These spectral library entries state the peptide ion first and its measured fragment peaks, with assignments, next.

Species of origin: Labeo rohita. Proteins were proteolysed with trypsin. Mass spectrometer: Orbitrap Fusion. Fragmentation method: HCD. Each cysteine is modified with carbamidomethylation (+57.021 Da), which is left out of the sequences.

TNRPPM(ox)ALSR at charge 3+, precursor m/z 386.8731
102.054=14
110.070=42
129.064=11
129.101=100
136.075=23
141.101=27
158.091=11 y1-NH3
169.096=11
173.461=23
173.479=71
175.118=57 y1
212.103=14
212.618=43
244.164=23
245.121=19 y2-NH3
254.123=31
262.148=27 y2
271.150=20
354.189=10 b3-H2O
362.210=17 y7-CH4SO++
372.196=15 b3
375.233=15 y3
394.208=14 y7++
396.197=11
410.733=18
431.749=14
440.259=38 y8-CH4SO++
446.269=67 y4
452.222=14 b4-NH3
456.253=15
470.251=14
472.253=13 y8++
488.769=25
497.280=99 y9-CH4SO++
529.286=47 y9++
529.780=25
593.296=13 y5
626.362=15
723.411=49 y7-CH4SO
787.396=13 y7
Match probability: 99%

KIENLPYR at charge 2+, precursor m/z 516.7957
101.070=15
120.080=11
127.049=14
129.101=100
136.075=31 immonium Y
173.476=27
175.118=26 y1
186.086=12
193.096=18
197.164=17
212.101=9
215.138=10
227.101=8
242.075=10
246.154=11
284.122=8
418.205=13 y3-NH3
435.232=22 y3
448.231=9
464.243=19
508.277=11 p-NH3++
508.744=28
527.284=13
548.313=8 y4
577.272=30
626.322=24
630.279=10
640.332=24
662.358=27 y5
676.338=13
695.850=10
701.320=12
754.414=11
777.387=25
791.398=93 y6
806.374=9
848.386=10
883.457=10
904.481=61 y7
906.452=9
Match probability: 99%

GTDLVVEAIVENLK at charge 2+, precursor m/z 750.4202
120.079=9
129.101=9 y1-H2O
136.074=4
141.065=5 b2-H2O
147.111=7 y1
159.075=4 b2
173.476=57
185.163=8 LV-CO internal
201.122=9 DL-CO internal
213.158=12 LV internal
229.116=13 DL internal
256.090=28 b3-H2O
274.101=47 b3
300.154=5 VEA internal
328.145=6
328.184=9 DLV internal
341.179=4
355.160=5
359.190=25 a4
373.167=9
374.237=16 y3
387.184=37 b4
399.221=5 VVEA internal
413.235=9 VEAI internal
440.249=6
441.234=12
458.257=17 y8++
468.242=14 b5-H2O
486.253=26 b5
503.278=21 y4
512.304=7
542.275=4
585.316=6 b6
602.347=22 y5
715.429=21 y6
786.465=31 y7
915.508=58 y8
1014.576=100 y9
1113.642=31 y10
1117.542=4
Match probability: 99%

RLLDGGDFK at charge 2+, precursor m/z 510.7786
120.079=25 immonium F
129.101=38 y1-H2O
130.085=16 y1-NH3
133.042=7
136.074=12
147.111=31 y1
173.473=19
175.117=5
185.163=13
204.132=9
213.158=9
215.137=9
220.073=11
248.068=7
294.179=46 y2
315.164=5
331.104=8
332.190=12
402.242=6
445.274=10
446.232=5
498.300=21 b4
502.264=6 p-NH3++
523.248=8 y5
531.284=6
558.357=14
612.342=5 b6
644.332=18
655.383=7
671.440=5
710.340=9 b7-NH3
717.360=7
727.367=100 b7
772.487=11
777.392=6
807.390=6
809.372=7
831.402=7
846.442=5 a8
874.434=10 b8
Match probability: 99%

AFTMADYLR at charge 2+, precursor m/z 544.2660
120.080=75 immonium F
157.096=12
169.132=20
173.466=13
173.485=5
175.117=18 y1
177.101=9
191.116=83 a2
205.098=22 TM-CO internal
215.083=6 TM-H2O internal
217.135=22
219.111=31 b2
233.094=6 TM internal
249.122=5 FT internal
271.175=4 y2-NH3
288.201=4 y2
302.148=14 b3-H2O
320.158=16 b3
357.189=9
404.682=4
405.186=6
426.203=3 y7-H2O++
451.263=32 y3
458.305=13
499.737=13 y8-H2O++
530.255=7
535.257=6 p-H2O++
566.287=22 y4
571.387=7
591.803=9
637.324=84 y5
693.845=7
708.444=8
759.364=6
768.363=52 y6
837.483=5
851.400=4 y7-H2O
869.409=100 y7
879.392=10
966.529=8
Match probability: 99%